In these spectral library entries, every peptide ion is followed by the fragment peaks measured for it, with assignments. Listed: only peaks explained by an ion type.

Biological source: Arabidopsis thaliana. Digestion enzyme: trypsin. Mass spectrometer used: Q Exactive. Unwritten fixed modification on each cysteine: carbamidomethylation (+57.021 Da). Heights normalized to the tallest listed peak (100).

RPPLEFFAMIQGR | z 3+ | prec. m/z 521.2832
120.081 100 F immonium
158.093 5 y1-NH3
175.119 18 y1
183.149 3 int. PL-CO
211.144 7 int. PL
232.140 5 y2
242.150 4 int. IQ
254.164 3 b2
343.173 4 y3-NH3
360.199 25 y3
464.299 5 b4
473.285 39 y4
565.346 9 a5
593.342 49 b5
604.325 40 y5
675.364 40 y6
712.415 16 a6
740.409 31 b6
822.430 9 y7
930.524 10 a8
958.515 10 b8
P(correct): 99%